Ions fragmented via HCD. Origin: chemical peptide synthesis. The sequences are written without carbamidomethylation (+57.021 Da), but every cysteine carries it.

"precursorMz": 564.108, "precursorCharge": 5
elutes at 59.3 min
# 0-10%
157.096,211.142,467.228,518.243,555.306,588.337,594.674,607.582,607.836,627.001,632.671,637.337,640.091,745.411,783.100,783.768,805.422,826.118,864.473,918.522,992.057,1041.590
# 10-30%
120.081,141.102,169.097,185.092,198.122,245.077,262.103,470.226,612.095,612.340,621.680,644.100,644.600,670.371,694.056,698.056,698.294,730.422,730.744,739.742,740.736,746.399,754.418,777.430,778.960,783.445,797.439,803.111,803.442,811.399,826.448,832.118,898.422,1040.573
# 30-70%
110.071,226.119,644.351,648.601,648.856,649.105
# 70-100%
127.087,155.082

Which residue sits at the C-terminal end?
E (glutamate).

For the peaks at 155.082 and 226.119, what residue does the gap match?
Observed 71.037, residue mass 71.037, matched to alanine (A).

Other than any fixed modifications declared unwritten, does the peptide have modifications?
No.

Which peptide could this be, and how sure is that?
GPAPSGLDLLHRLLLLDHSLADHLNE
Confidence in the match: 0.99

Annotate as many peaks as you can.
[(262.103, "y2"), (811.399, "y7"), (898.422, "y8"), (518.243, "y9^2+"), (632.671, "y16^3+"), (670.371, "y17^3+"), (746.399, "y19^3+"), (803.111, "y21^3+"), (832.118, "y22^3+"), (864.473, "y23^3+"), (155.082, "b2"), (226.119, "b3"), (467.228, "b6"), (607.836, "b12^2+"), (594.674, "b17^3+"), (730.744, "b21^3+"), (245.077, "y2-17"), (1040.573, "b11-18"), (127.087, "a2"), (198.122, "a3"), (141.102, "PA-28 internal"), (157.096, "PS-28 internal"), (169.097, "PA internal"), (185.092, "PS internal"), (470.226, "PSGLD internal"), (110.071, "imm H"), (803.442, "y21^3+ iso1")]

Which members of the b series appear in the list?
b2, b3, b6, b12, b17 and b21.

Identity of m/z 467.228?
The annotation at m/z 467.228 is b6, which stands for the first 6 residues (GPAPSG), charge 1+.

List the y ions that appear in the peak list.
y2, y7, y8, y9, y16, y17, y19, y21, y22 and y23.